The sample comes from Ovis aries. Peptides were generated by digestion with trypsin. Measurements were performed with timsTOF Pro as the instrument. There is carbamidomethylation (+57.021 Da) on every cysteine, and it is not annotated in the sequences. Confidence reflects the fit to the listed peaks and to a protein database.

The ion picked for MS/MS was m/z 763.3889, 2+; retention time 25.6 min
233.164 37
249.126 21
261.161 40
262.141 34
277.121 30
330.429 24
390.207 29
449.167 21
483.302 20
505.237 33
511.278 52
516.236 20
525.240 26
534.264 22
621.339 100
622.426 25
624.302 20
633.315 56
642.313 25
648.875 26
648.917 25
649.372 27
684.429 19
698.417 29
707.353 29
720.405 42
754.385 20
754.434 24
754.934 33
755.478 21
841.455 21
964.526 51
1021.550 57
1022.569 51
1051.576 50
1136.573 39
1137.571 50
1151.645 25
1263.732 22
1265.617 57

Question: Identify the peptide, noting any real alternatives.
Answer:
- IFEN(+0.98)GPFVSCVKK: 0.99

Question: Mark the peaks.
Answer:
a2: 233.164
b2: 261.161
b3: 390.207
FEN(+0.98)G internal: 449.167
b4: 505.237
y9++: 511.278
y5: 621.339
y11-H2O++: 624.302
y11++: 633.315
y6: 720.405
p-H2O++: 754.385
y8: 964.526
y9: 1021.550
y10: 1136.573
y10 iso1: 1137.571
y11: 1265.617

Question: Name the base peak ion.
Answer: The peak at m/z 621.339 comes from y5, that is, the last 5 residues (SCVKK), charge 1+.